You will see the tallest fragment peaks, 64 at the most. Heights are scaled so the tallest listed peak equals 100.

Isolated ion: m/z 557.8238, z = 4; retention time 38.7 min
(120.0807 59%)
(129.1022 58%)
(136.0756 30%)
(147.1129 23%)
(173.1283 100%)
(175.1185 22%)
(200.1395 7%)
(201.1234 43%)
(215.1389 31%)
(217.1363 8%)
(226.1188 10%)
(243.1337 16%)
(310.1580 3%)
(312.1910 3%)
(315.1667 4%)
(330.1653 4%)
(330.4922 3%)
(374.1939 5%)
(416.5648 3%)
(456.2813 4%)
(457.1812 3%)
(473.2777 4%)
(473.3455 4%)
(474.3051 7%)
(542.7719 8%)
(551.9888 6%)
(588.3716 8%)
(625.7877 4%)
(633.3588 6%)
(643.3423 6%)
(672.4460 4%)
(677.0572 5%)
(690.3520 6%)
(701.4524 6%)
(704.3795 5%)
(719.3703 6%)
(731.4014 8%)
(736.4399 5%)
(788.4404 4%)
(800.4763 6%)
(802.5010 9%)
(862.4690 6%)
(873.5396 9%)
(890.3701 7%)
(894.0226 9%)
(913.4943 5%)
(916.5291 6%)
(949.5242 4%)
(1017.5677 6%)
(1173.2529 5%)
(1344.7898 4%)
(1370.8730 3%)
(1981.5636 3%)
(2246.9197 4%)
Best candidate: SLLESVQKLDLEATIDKVVK
Confidence: 99%
Mods: none | Calculated monoisotopic mass: 2227.2675 Da | Precursor error: -0.6 ppm | Share of listed intensity explained: 46% | Cleavages seen: 10 of 19 | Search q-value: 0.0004 | Taxon: Homo sapiens | Residues whose order the peaks leave open: S1-L2, L3-V6, K8-E12
Assignments:
(120.0807 59%) "?"
(129.1022 58%) "y1-H2O"
(136.0756 30%) "?"
(147.1129 23%) "y1"
(173.1283 100%) "y3^2"
(175.1185 22%) "?"
(200.1395 7%) "?"
(201.1234 43%) "b2"
(215.1389 31%) "?"
(217.1363 8%) "?"
(226.1188 10%) "?"
(243.1337 16%) "?"
(310.1580 3%) "?"
(312.1910 3%) "?"
(315.1667 4%) "internal SVQ"
(330.1653 4%) "internal LES"
(330.4922 3%) "?"
(374.1939 5%) "?"
(416.5648 3%) "?"
(456.2813 4%) "internal IDKV"
(457.1812 3%) "?"
(473.2777 4%) "?"
(473.3455 4%) "y4"
(474.3051 7%) "?"
(542.7719 8%) "?"
(551.9888 6%) "?"
(588.3716 8%) "y5"
(625.7877 4%) "?"
(633.3588 6%) "?"
(643.3423 6%) "?"
(672.4460 4%) "?"
(677.0572 5%) "?"
(690.3520 6%) "?"
(701.4524 6%) "y6"
(704.3795 5%) "?"
(719.3703 6%) "?"
(731.4014 8%) "?"
(736.4399 5%) "y13^2"
(788.4404 4%) "?"
(800.4763 6%) "y14^2"
(802.5010 9%) "y7"
(862.4690 6%) "?"
(873.5396 9%) "y8"
(890.3701 7%) "?"
(894.0226 9%) "?"
(913.4943 5%) "?"
(916.5291 6%) "?"
(949.5242 4%) "y17-NH3^2"
(1017.5677 6%) "?"
(1173.2529 5%) "?"
(1344.7898 4%) "?"
(1370.8730 3%) "?"
(1981.5636 3%) "?"
(2246.9197 4%) "?"

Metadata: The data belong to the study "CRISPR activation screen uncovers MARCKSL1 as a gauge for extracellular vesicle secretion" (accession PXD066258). Species of origin: Homo sapiens. The study asks how cells balance plasma membrane budding and late endosome fusion in extracellular vesicle release, following up a CRISPRa screen that identified MARCKSL1 as a regulator of CD63 surface display. These runs are gel bands from TurboID proximity biotinylation pull-downs used to find MARCKSL1 interaction partners in human cells. The proteins underwent trypsin digestion. The spectra were recorded with HCD fragmentation.